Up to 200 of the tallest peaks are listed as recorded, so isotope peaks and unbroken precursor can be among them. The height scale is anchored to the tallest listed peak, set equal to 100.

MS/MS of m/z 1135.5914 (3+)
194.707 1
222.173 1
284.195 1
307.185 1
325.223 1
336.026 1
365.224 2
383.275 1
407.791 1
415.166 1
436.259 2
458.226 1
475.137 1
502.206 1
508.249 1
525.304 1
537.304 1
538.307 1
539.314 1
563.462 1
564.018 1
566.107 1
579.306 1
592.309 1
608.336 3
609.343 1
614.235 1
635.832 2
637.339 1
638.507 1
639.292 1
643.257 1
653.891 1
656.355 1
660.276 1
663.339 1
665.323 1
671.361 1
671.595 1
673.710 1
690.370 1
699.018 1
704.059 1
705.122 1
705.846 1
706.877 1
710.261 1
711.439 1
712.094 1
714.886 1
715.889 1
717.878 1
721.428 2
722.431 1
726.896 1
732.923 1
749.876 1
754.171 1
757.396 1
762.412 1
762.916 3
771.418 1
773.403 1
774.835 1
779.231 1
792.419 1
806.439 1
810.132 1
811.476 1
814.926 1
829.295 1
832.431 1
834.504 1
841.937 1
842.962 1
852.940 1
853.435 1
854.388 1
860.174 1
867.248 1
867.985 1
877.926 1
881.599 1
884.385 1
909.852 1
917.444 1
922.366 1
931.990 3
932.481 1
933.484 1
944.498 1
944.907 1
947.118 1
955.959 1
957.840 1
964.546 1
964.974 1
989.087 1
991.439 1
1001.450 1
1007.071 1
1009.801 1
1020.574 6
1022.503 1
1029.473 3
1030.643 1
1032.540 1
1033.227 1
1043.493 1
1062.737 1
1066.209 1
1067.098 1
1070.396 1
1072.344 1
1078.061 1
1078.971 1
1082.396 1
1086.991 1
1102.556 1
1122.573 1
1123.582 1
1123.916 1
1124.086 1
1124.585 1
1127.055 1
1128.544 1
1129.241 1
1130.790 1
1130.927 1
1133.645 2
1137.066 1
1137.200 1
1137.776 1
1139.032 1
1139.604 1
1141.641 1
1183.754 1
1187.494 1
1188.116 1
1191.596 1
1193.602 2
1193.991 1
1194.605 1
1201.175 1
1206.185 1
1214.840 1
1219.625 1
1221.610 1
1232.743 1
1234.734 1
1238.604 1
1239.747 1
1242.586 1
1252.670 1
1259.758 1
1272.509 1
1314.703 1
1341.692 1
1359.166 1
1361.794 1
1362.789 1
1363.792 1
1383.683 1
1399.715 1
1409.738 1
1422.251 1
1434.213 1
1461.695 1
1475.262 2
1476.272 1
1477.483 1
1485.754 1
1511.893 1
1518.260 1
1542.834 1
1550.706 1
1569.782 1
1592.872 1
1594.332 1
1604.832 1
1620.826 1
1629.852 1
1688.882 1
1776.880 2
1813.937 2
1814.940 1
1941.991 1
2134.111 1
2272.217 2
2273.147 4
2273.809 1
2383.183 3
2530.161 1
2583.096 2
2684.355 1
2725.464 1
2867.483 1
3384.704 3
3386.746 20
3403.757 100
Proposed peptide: VVGSDSDKIQQIASISANNDEVIGELIATAFAK picked at isotope +1, probability 0.60; or VVGSDSDKIQQIASISANN(deam)DEVIGELIATAFAK, probability 0.20; or VVGSDSDKIQQIASISAN(deam)NDEVIGELIATAFAK, probability 0.05; or something else, probability 0.15
Species: Flavobacterium johnsoniae
Measured neutral mass: 3403.752 Da (M+1 peak)
Ions assigned for the first candidate: [(365.224, "y3"), (436.259, "y4"), (458.226, "b5"), (537.304, "y5"), (538.307, "y5 13C"), (539.314, "y5 13C2"), (579.306, "b11++"), (608.336, "y6"), (609.343, "y6 13C"), (635.832, "b12++"), (660.276, "b7"), (671.361, "b13++"), (714.886, "b14++"), (721.428, "y7"), (722.431, "y7 13C"), (762.412, "b15-H2O++"), (762.916, "b15-NH3++"), (771.418, "b15++"), (814.926, "b16++"), (834.504, "y8"), (841.937, "b17-NH3++"), (852.940, "y16++"), (853.435, "y16++ 13C"), (931.990, "y18++"), (1020.574, "y10"), (1127.055, "b22-H2O++"), (1129.241, "parent-H2O+++"), (1133.645, "y11"), (1188.116, "y23++"), (1232.743, "y12"), (1252.670, "b12-H2O"), (1341.692, "b13"), (1361.794, "y13"), (1362.789, "y13 13C"), (1363.792, "y13 13C2"), (1434.213, "b28++"), (1594.332, "y31-H2O++"), (1620.826, "b32-NH3++"), (1813.937, "b18"), (1814.940, "b18 13C"), (2134.111, "y21"), (2867.483, "b28"), (3403.757, "parent")]

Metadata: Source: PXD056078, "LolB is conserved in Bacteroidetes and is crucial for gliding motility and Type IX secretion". Organism: Flavobacterium johnsoniae. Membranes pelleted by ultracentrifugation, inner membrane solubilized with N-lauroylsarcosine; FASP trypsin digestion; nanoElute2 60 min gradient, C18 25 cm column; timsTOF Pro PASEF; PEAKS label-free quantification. The digesting enzyme was trypsin. Acquisition instrument: timsTOF Pro.